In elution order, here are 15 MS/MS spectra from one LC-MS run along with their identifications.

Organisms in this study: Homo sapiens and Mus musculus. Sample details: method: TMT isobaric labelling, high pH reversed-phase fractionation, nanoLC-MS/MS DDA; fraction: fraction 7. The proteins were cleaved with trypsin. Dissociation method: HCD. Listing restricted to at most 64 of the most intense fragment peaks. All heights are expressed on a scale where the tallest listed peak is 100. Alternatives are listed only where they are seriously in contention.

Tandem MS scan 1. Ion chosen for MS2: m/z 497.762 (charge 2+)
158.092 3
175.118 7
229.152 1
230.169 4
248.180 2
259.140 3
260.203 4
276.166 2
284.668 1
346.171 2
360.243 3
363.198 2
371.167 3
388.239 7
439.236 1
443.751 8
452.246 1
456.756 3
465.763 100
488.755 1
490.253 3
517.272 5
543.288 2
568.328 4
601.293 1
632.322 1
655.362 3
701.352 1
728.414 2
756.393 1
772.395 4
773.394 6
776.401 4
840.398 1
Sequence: [TMT6plex]-GTPM[Oxidation]STR, 0.98
Peak annotations: y1-NH3+ = 158.092 | y1+ = 175.118 | tag ion = 230.169 | y2-NH3+ = 259.140 | y2+ = 276.166 | y3-NH3+ = 346.171 | a2+ = 360.243 | y3+ = 363.198 | b2+ = 388.239 | p-CH4SO++ = 465.763 | p-H2O++ = 488.755 | y5-CH4SO+ = 543.288 | b4-CH4SO+ = 568.328 | b4+ = 632.322 | b5-CH4SO+ = 655.362 | b5-H2O+ = 701.352

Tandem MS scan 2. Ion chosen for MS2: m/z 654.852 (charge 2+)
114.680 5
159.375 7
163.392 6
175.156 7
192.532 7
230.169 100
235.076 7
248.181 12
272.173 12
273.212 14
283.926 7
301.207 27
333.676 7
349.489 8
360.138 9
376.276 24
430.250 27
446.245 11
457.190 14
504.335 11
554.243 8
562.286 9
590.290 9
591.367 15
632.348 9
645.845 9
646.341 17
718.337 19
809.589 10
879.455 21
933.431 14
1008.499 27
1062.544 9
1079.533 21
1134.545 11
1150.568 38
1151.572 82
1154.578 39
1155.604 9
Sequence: [TMT6plex]-AEC[Carbamidomethyl]QSQK[TMT6plex], 0.99
Peak annotations: tag ion = 230.169 | a1+ = 273.212 | b1+ = 301.207 | y1+ = 376.276 | b2+ = 430.250 | y2+ = 504.335 | a3+ = 562.286 | y3+ = 591.367 | p-H2O++ = 645.845 | p-NH3++ = 646.341 | b4+ = 718.337 | y5+ = 879.455 | b6+ = 933.431 | y6+ = 1008.499

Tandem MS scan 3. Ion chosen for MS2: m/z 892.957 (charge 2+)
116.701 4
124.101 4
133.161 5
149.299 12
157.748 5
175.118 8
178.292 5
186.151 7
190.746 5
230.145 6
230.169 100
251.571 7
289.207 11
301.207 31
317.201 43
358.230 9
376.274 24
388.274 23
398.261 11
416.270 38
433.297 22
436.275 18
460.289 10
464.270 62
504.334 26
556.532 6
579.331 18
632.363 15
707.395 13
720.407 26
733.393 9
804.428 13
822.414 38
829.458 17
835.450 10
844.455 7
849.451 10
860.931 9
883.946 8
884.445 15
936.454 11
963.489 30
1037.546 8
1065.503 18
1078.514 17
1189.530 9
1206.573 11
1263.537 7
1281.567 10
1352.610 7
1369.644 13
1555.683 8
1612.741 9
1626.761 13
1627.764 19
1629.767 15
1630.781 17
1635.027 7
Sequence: [TMT6plex]-SVYQDNESEAGK[TMT6plex], 0.99
Peak annotations: tag ion = 230.169 | a1+ = 289.207 | b1+ = 317.201 | y1+ = 376.274 | a2+ = 388.274 | b2-H2O+ = 398.261 | b2+ = 416.270 | y2+ = 433.297 | y3+ = 504.334 | b3+ = 579.331 | b4+ = 707.395 | y5+ = 720.407 | b5+ = 822.414 | y6+ = 849.451 | p-H2O++ = 883.946 | p-NH3++ = 884.445 | b6+ = 936.454 | y7+ = 963.489 | b7+ = 1065.503 | y8+ = 1078.514 | y9-NH3+ = 1189.530 | y9+ = 1206.573 | b9+ = 1281.567 | b10+ = 1352.610 | y10+ = 1369.644

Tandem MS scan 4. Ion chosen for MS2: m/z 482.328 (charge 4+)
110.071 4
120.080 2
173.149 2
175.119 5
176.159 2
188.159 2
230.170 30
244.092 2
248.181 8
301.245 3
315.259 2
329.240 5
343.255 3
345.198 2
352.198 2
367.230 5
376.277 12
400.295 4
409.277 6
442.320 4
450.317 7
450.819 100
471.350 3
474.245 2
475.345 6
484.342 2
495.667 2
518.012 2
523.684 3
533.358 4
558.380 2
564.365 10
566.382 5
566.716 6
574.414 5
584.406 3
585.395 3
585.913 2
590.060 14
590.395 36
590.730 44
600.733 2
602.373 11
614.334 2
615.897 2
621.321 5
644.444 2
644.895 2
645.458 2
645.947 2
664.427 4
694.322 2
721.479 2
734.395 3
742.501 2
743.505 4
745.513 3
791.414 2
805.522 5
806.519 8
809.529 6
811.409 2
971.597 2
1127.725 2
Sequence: [TMT6plex]-VLK[TMT6plex]PAK[TMT6plex]PEK[TMT6plex], 0.90
Peak annotations: tag ion = 230.170 | a1+ = 301.245 | b1+ = 329.240 | y1+ = 376.277 | b3++ = 400.295 | b2+ = 442.320 | b5++ = 484.342 | y7+++ = 495.667 | y8+++ = 533.358 | y6++ = 564.365 | y3+ = 602.373 | y6+ = 1127.725

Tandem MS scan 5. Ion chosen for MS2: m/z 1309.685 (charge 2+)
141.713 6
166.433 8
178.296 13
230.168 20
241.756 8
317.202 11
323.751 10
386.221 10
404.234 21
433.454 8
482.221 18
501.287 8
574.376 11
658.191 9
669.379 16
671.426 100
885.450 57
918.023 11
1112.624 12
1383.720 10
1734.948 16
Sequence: [TMT6plex]-SSPPATDPGPVPSSPSQEPPTK[TMT6plex], 0.90
Peak annotations: tag ion = 230.168 | b1+ = 317.202 | b2-H2O+ = 386.221 | b2+ = 404.234 | PPATD internal = 482.221 | b3+ = 501.287 | y3+ = 574.376 | b5+ = 669.379 | y4+ = 671.426 | b7+ = 885.450 | y8+ = 1112.624 | y11+ = 1383.720

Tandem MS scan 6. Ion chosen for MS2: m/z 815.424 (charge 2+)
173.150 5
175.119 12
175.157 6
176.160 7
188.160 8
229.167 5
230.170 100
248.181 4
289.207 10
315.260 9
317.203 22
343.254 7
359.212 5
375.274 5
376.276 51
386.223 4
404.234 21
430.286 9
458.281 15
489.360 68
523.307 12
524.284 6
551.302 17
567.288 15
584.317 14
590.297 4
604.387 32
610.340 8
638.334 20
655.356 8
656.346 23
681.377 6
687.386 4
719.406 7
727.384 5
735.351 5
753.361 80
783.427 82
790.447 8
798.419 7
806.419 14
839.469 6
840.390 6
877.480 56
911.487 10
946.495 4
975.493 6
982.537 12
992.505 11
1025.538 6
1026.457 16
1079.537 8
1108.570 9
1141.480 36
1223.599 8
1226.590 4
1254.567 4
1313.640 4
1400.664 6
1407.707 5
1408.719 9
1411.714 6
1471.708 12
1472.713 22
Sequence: [TMT6plex]-SSFSNSADDIK[TMT6plex] with an M+1 precursor, 0.90
Peak annotations: tag ion = 230.170 | a1+ = 289.207 | b1+ = 317.203 | y1+ = 376.276 | b2-H2O+ = 386.223 | b2+ = 404.234 | y2+ = 489.360 | a3+ = 523.307 | b3+ = 551.302 | y3+ = 604.387 | a4+ = 610.340 | b4+ = 638.334 | y4+ = 719.406 | b5-NH3+ = 735.351 | y5+ = 790.447 | p-NH3++ = 806.419 | y6+ = 877.480

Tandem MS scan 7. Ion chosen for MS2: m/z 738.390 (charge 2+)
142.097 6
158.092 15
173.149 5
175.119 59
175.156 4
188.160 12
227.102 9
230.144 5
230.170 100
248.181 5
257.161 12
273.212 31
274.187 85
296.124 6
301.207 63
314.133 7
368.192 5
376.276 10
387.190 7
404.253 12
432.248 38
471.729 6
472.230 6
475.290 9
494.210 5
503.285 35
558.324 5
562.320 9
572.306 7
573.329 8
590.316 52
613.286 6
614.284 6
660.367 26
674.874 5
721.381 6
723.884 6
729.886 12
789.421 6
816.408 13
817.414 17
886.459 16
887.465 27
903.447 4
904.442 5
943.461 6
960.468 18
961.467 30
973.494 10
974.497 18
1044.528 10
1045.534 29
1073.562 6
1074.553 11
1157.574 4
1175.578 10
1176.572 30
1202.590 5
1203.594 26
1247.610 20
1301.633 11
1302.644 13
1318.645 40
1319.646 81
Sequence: [TMT6plex]-AMASPESGLEVR, 0.99
Peak annotations: y1-NH3+ = 158.092 | y1+ = 175.119 | PE internal = 227.102 | tag ion = 230.170 | y2-NH3+ = 257.161 | a1+ = 273.212 | y2+ = 274.187 | SPE-H2O internal = 296.124 | b1+ = 301.207 | SPE internal = 314.133 | ESGL internal = 387.190 | a2+ = 404.253 | b2+ = 432.248 | a3+ = 475.290 | b3+ = 503.285 | a4+ = 562.320 | b4-H2O+ = 572.306 | y5+ = 573.329 | b4+ = 590.316 | PESGLE internal = 613.286 | y6+ = 660.367 | p-NH3++ = 729.886 | y7+ = 789.421 | b6+ = 816.408 | y8+ = 886.459 | b7+ = 903.447 | b8+ = 960.468 | y9+ = 973.494 | y10+ = 1044.528 | b9+ = 1073.562 | y11-H2O+ = 1157.574 | y11+ = 1175.578 | b10+ = 1202.590

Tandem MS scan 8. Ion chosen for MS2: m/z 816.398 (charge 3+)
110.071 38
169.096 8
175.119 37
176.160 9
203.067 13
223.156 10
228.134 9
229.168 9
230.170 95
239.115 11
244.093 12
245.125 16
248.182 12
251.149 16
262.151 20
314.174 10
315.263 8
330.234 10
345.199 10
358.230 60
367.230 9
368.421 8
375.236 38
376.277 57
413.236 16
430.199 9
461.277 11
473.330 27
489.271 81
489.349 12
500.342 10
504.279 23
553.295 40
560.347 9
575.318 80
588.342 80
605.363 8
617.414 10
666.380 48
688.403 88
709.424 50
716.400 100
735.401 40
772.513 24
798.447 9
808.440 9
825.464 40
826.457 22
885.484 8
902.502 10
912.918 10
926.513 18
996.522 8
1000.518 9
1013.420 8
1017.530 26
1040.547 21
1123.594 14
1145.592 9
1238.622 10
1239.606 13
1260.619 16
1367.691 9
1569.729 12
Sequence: [TMT6plex]-QMVQVSDQDM[Oxidation]NTHLAEISR, 0.99
Peak annotations: imm. H = 110.071 | y1+ = 175.119 | SD internal = 203.067 | HL-CO internal = 223.156 | VQ internal = 228.134 | tag ion = 230.170 | TH internal = 239.115 | DQ internal = 244.093 | y2-NH3+ = 245.125 | HL internal = 251.149 | y2+ = 262.151 | LAE internal = 314.174 | a1+ = 330.234 | b1+ = 358.230 | y3+ = 375.236 | y7++ = 413.236 | QVSD internal = 430.199 | a2+ = 461.277 | b2+ = 489.271 | y4+ = 504.279 | a3+ = 560.347 | y5+ = 575.318 | b3+ = 588.342 | y6+ = 688.403 | b4+ = 716.400 | b5-NH3+ = 798.447 | y7-NH3+ = 808.440 | y7+ = 825.464 | b6-NH3+ = 885.484 | b6+ = 902.502 | y8+ = 926.513 | b7+ = 1017.530 | y9+ = 1040.547 | y10-CH4SO+ = 1123.594 | b8+ = 1145.592 | y11-CH4SO+ = 1238.622 | b9+ = 1260.619

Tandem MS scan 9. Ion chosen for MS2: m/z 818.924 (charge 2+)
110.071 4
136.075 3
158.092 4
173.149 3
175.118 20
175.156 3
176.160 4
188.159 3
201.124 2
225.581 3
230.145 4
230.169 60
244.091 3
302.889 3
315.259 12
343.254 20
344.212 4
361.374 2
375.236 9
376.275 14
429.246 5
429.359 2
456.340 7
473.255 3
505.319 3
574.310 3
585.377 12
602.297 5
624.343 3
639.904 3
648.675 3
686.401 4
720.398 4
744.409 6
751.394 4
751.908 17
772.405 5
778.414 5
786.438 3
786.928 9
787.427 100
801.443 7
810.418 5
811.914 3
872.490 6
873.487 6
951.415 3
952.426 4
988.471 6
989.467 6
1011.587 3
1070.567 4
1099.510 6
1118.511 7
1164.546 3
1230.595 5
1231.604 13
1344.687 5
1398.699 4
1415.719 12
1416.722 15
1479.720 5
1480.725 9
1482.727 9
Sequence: [TMT6plex]-LLESEAM[Oxidation]NESLR, 0.99
Peak annotations: y1-NH3+ = 158.092 | y1+ = 175.118 | tag ion = 230.169 | a1+ = 315.259 | b1+ = 343.254 | y3+ = 375.236 | b2+ = 456.340 | b3+ = 585.377 | p-CH4SO++ = 786.928 | b5+ = 801.443 | p-NH3++ = 810.418 | b6+ = 872.490 | b6+ isotope = 873.487 | y9-CH4SO+ = 988.471 | y9-CH4SO+ isotope = 989.467 | y11-CH4SO+ = 1230.595

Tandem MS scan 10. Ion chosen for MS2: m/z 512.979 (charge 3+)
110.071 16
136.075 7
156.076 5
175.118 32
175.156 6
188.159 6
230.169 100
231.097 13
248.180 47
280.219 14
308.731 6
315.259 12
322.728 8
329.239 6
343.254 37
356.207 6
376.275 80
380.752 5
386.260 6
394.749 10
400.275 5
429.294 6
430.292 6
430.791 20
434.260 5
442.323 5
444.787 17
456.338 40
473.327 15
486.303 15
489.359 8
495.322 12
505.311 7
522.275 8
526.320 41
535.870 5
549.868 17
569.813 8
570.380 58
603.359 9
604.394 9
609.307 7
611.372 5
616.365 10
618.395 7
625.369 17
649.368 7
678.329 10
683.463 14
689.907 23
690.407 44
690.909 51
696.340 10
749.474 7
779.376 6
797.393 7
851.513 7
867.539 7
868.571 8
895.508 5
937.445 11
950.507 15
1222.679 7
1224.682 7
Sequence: [TMT6plex]-K[TMT6plex]GPFYPTLR, 0.98
Peak annotations: imm. Y = 136.075 | y1+ = 175.118 | tag ion = 230.169 | b2++ = 322.728 | b4++ = 444.787 | y4+ = 486.303 | b5++ = 526.320 | b7-H2O++ = 616.365 | b7++ = 625.369 | y5+ = 649.368 | y8+ = 950.507

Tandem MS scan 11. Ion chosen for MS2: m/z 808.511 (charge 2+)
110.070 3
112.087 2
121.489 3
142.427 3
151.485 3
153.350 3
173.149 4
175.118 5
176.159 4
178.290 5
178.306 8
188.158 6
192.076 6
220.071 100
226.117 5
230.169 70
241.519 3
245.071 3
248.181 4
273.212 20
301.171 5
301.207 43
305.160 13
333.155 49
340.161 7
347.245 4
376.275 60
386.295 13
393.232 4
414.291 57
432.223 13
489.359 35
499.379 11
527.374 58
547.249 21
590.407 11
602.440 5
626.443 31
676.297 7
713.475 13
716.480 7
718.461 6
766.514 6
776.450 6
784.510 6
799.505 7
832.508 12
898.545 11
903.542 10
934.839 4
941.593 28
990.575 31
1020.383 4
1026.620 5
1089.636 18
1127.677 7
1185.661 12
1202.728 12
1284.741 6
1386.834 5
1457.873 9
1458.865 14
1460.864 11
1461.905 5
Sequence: [TMT6plex]-ALLVSANQTLK[TMT6plex], 0.99
Peak annotations: tag ion = 230.169 | a1+ = 273.212 | b1+ = 301.207 | y1+ = 376.275 | a2+ = 386.295 | b2+ = 414.291 | y2+ = 489.359 | a3+ = 499.379 | b3+ = 527.374 | y3+ = 590.407 | b4+ = 626.443 | b5+ = 713.475 | y4+ = 718.461 | b6+ = 784.510 | p-H2O++ = 799.505 | y5+ = 832.508 | b7+ = 898.545 | y6+ = 903.542 | y7+ = 990.575 | b8+ = 1026.620 | y8+ = 1089.636 | y9+ = 1202.728

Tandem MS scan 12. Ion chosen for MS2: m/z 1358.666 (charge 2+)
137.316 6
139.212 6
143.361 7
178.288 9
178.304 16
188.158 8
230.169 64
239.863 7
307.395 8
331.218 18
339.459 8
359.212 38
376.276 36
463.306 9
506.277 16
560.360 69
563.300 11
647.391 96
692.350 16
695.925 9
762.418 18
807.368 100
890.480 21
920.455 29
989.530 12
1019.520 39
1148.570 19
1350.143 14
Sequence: [TMT6plex]-EFGEDLVEQNSSYVQDSPSK[TMT6plex], 0.99
Peak annotations: tag ion = 230.169 | a1+ = 331.218 | b1+ = 359.212 | y1+ = 376.276 | y2+ = 463.306 | b2+ = 506.277 | y3+ = 560.360 | b3+ = 563.300 | y4+ = 647.391 | b4+ = 692.350 | y5+ = 762.418 | b5+ = 807.368 | y6+ = 890.480 | b6+ = 920.455 | y7+ = 989.530 | b7+ = 1019.520 | b8+ = 1148.570 | p-NH3++ = 1350.143

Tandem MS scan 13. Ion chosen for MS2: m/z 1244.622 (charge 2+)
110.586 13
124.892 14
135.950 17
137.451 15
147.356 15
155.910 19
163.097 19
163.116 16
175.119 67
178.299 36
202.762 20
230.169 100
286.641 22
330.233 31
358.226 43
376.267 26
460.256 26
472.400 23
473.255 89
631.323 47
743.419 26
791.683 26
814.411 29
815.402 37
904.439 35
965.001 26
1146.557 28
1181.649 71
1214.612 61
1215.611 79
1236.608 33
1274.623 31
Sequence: [TMT6plex]-QDGTLC[Carbamidomethyl]LQEPGVFPQEVADR, 0.90
Peak annotations: y1+ = 175.119 | tag ion = 230.169 | a1+ = 330.233 | b1+ = 358.226 | y4+ = 460.256 | b2+ = 473.255 | b4+ = 631.323 | y7+ = 814.411 | b6+ = 904.439 | y11+ = 1214.612 | y11+ isotope = 1215.611 | b9+ = 1274.623

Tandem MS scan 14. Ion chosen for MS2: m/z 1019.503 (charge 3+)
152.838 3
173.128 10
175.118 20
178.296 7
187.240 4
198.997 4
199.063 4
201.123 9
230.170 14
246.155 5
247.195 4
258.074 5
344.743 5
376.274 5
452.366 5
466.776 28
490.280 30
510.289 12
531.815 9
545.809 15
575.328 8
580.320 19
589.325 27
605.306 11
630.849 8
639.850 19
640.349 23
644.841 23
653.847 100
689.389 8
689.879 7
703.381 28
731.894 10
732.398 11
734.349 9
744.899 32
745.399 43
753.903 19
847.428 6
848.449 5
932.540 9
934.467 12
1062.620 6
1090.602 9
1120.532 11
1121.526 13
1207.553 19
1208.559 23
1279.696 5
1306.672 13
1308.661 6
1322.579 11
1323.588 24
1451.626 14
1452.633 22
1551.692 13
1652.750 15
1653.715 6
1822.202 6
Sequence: [TMT6plex]-K[TMT6plex]TEDSASEVTVEDSGESLEDLMAR, 0.99
Peak annotations: VT-CO internal = 173.128 | y1+ = 175.118 | VT internal = 201.123 | tag ion = 230.170 | y2+ = 246.155 | b2++ = 344.743 | b4++ = 466.776 | y4+ = 490.280 | b5++ = 510.289 | b6++ = 545.809 | b7-H2O++ = 580.320 | b7++ = 589.325 | y5+ = 605.306 | b8-H2O++ = 644.841 | b8++ = 653.847 | b9++ = 703.381 | y6+ = 734.349 | b10-H2O++ = 744.899 | b10-NH3++ = 745.399 | b10++ = 753.903 | y7+ = 847.428 | b4+ = 932.540 | y8+ = 934.467 | a6+ = 1062.620 | b6+ = 1090.602 | y10+ = 1120.532 | y11+ = 1207.553 | y11+ isotope = 1208.559 | b8+ = 1306.672 | y12+ = 1322.579 | y13+ = 1451.626 | y13+ isotope = 1452.633

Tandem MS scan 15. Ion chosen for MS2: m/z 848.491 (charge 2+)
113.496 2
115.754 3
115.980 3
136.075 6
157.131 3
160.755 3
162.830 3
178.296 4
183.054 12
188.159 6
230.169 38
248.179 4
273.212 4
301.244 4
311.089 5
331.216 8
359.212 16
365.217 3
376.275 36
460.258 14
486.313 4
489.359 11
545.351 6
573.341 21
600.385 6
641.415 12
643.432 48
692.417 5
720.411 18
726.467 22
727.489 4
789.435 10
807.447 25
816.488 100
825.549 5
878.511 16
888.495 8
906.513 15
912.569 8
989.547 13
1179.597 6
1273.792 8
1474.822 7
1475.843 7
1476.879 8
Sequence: [TMT6plex]-ETLFSVM[Oxidation]PGLK[TMT6plex], 0.99
Peak annotations: tag ion = 230.169 | a1+ = 331.216 | b1+ = 359.212 | y1+ = 376.275 | b2+ = 460.258 | y2+ = 489.359 | a3+ = 545.351 | b3+ = 573.341 | y4+ = 643.432 | a4+ = 692.417 | b4+ = 720.411 | y5-CH4SO+ = 726.467 | b5-H2O+ = 789.435 | b5+ = 807.447 | p-CH4SO++ = 816.488 | a6+ = 878.511 | b6-H2O+ = 888.495 | b6+ = 906.513 | y7-CH4SO+ = 912.569 | b7-CH4SO+ = 989.547